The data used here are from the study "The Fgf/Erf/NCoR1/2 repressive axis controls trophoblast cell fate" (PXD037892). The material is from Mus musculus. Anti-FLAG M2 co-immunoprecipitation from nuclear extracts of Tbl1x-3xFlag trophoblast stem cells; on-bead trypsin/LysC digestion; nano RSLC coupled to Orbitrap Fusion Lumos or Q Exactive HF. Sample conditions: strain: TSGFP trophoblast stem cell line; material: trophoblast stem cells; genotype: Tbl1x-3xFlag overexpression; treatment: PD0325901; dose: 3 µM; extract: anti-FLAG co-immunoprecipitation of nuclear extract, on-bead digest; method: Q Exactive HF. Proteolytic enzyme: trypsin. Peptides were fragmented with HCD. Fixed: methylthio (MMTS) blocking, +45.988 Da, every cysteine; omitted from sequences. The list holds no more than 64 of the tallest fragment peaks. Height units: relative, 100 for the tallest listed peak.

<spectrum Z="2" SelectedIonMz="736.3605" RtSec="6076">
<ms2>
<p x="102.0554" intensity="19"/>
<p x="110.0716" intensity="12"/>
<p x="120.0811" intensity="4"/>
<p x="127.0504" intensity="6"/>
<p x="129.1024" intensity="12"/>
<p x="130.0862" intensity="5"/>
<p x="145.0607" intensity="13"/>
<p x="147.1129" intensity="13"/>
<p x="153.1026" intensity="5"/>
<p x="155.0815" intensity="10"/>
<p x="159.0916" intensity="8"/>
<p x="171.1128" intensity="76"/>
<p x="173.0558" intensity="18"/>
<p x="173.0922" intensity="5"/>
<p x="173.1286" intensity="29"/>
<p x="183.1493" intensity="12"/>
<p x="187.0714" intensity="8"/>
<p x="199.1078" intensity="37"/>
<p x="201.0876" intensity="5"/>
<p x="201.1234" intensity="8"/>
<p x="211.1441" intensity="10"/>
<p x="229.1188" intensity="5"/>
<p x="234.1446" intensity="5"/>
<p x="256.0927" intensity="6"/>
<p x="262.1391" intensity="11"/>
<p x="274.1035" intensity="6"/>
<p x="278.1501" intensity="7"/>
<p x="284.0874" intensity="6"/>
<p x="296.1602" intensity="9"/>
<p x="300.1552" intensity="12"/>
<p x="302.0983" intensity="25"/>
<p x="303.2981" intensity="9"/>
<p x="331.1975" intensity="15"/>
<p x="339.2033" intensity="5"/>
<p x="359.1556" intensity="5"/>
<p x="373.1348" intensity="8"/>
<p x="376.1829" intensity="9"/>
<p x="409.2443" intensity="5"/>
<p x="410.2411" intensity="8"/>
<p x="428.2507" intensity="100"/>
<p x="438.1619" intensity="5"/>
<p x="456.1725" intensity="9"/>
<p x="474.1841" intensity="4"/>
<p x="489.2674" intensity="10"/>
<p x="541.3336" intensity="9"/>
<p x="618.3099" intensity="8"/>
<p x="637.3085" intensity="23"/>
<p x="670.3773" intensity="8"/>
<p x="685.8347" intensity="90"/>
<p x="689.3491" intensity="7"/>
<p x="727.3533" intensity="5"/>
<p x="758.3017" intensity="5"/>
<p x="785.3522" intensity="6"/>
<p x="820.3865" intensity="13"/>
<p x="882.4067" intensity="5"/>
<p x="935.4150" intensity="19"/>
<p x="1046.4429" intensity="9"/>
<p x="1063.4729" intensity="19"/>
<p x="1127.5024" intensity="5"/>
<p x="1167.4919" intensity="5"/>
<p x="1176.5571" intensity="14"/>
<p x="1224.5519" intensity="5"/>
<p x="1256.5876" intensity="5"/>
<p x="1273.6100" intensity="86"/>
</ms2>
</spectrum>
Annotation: 147.11 y1 +K, 262.14 y2 +D, 376.18 y3 +N, 489.27 y4 +L, 618.31 y5 +E, 689.35 y6 +A, 820.39 y7 +M, 935.42 y8 +D, 1063.47 y9 +Q, 1176.56 y10 +L, 1273.61 y11 +P, 637.31 y11^2+, 685.83 y12^2+ +P, 199.11 b2 +TP, 296.16 b3 +P, 409.24 b4 +L, 129.10 y1-H2O, 130.09 y1-NH3, 359.16 y3-NH3, 1046.44 y9-NH3, 1256.59 y11-NH3, 278.15 b3-H2O, 171.11 a2, 727.35 precursor-H2O^2+, 173.09 internal-AE-CO, 183.15 internal-PL-CO, 201.09 internal-AE, 211.14 internal-PL, 339.20 internal-PLQ, 102.06 imm E
Possible identities: {"TPPLQDMAELNDK": 0.99}
Modified residues: none | Chemical formula: C62H102N16O23S | Theoretical neutral mass: 1470.7024 Da | Precursor mass error: +2.7 ppm | Share of listed intensity explained: 58% | Protein match: MORC family CW-type zinc finger protein 4 (Morc4, Q8BMD7) | Location: 507-519 | Protein's organism: Mus musculus | Stretches of unproven order: none